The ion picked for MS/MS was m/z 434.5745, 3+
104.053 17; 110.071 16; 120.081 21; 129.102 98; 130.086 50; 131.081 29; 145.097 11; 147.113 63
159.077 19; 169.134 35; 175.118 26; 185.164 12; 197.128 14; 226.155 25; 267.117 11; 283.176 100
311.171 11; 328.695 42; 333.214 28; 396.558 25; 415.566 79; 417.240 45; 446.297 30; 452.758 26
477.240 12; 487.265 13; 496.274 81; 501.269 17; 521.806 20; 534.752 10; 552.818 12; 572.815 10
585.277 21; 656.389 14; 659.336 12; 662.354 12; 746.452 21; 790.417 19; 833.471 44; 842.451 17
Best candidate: GGT[Dehydrated]LSASGDKISVK
Estimated confidence: strong, 85%
Calculated monoisotopic mass: 1300.6987 Da; Precursor error: +2.3 ppm; Intensity explained: 60%; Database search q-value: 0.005; From protein: Glycosyl hydrolase (Amuc_1120, B2UR61); Species: Akkermansia muciniphila; Precursor neutral mass: 1300.702 Da; Order not fixed by the main ion series: S7-K10, S12-V13
Assigned peaks:
y1-H2O: 129.102
y1-NH3: 130.086
y1: 147.113
a4: 283.176
b4: 311.171
y3: 333.214
y12^3+: 396.558
y13^3+: 415.566
y8^2+: 417.240
y4: 446.297
y9^2+: 452.758
y10-H2O^2+: 487.265
y10^2+: 496.274
y11^2+: 552.818
y8: 833.471

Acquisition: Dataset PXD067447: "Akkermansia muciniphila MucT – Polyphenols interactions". The sample analysed here came from Akkermansia muciniphila ATCC BAA-835. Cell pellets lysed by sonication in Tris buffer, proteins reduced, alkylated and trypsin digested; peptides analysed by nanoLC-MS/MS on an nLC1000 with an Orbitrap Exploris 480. Conditions of this sample: strain: MucT (ATCC BAA-835); material: cells; medium: basal medium; treatment: vehicle control; time: 21 h. Digestion of the proteins employed trypsin. MS/MS on Orbitrap Exploris 480, fragmentation by HCD.